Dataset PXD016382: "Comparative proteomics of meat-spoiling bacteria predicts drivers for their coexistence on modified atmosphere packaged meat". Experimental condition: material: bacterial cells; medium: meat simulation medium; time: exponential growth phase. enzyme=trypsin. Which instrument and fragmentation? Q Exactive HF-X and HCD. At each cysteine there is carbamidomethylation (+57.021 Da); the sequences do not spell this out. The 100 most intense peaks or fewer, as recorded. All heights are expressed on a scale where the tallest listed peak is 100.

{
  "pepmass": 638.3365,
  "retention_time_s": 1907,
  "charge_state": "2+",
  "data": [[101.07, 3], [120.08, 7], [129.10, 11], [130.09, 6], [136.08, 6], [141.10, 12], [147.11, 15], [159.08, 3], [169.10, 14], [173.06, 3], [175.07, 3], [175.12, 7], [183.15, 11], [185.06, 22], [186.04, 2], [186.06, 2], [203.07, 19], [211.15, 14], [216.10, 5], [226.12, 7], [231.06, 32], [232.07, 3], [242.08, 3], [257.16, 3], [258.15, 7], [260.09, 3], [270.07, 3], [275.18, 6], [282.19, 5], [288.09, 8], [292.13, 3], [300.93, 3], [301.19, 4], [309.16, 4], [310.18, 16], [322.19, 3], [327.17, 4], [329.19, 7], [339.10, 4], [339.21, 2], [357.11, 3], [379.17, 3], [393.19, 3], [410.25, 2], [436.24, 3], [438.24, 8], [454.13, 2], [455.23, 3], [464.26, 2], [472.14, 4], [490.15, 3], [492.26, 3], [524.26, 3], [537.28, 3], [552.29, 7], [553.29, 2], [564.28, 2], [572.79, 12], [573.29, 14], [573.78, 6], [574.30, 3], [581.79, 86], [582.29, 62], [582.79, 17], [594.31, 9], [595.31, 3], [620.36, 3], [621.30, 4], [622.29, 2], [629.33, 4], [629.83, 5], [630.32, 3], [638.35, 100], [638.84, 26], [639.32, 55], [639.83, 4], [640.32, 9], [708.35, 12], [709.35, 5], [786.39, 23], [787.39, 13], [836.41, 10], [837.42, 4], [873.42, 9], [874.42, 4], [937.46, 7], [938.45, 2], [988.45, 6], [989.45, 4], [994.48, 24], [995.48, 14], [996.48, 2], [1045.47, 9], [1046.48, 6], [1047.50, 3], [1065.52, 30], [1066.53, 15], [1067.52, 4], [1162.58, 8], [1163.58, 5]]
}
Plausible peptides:
1. IPAGTQNGTNFR	confident
Modifications: none | Formula: C54H86N18O18 | Calculated mass: 1274.6367 Da | Precursor mass error: +17.0 ppm | Intensity explained: 43% | Protein match: Chaperone protein DnaJ (dnaJ, A0A1D2LEQ7) | Species: Brochothrix thermosphacta | Measured neutral mass: 1274.658 Da
Fragment annotation:
101.07 imm Q
120.08 imm F
175.12 y1
183.15 a2
211.15 b2
226.12 internal-PAG
282.19 b3
322.19 y2
327.17 internal-PAGT
339.21 b4
436.24 y3
455.23 internal-PAGTQ
524.26 y10-H2O^2
537.28 y4
572.79 y11-H2O^2
573.29 y11-H2O^2 M+1
573.78 y11-H2O^2 M+2
581.79 y11^2
582.29 y11^2 M+1
582.79 y11^2 M+2
594.31 y5
595.31 y5 M+1
629.33 parent-H2O^2
629.83 parent-H2O^2 M+1
708.35 y6
709.35 y6 M+1
836.41 y7
837.42 y7 M+1
937.46 y8
994.48 y9
995.48 y9 M+1
996.48 y9 M+2
1065.52 y10
1066.53 y10 M+1
1067.52 y10 M+2
1162.58 y11
1163.58 y11 M+1
Another precursor seems to contribute: DDGNSFSNYQK, charge 2, m/z 637.78; its peaks: y1 147.11, b2 231.06, y2 275.18, b3 288.09, y3 438.24, y4 552.29, y6 786.39, y7 873.42